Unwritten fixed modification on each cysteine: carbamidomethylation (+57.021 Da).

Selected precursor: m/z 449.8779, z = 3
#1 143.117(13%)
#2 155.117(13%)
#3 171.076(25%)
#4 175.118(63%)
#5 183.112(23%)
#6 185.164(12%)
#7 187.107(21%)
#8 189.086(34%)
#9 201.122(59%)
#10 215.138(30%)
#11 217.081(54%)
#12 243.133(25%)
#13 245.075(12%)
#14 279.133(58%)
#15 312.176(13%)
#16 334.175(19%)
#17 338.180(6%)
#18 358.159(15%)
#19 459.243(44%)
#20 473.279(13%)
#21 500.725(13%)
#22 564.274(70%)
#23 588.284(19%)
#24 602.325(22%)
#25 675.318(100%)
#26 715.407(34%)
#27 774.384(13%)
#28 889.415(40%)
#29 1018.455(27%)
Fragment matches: 175.118 (y1), 187.107 (internal VS), 189.086 (a2), 215.138 (internal IE-CO), 217.081 (b2), 243.133 (internal IE), 245.075 (internal ED), 312.176 (y2), 358.159 (internal DIE), 459.243 (y3), 500.725 (y8-H2O²⁺), 588.284 (y4), 675.318 (y5), 774.384 (y6), 889.415 (y7), 1018.455 (y8)
Proposed sequence: TDIEDVSEFHR, confident
Modifications: none | Formula: C57H86N16O22 | Monoisotopic mass: 1346.6103 Da | Precursor mass error: +1.2 ppm | Share of listed intensity explained: 59% | Bonds covered: 9 of 10 | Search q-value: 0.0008 | Measured neutral mass: 1346.612 Da

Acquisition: Recorded for this sample: organism: Homo sapiens; material: dental calculus (ancient). The protein sample was treated with trypsin for digestion. Instrument used: Q Exactive HF.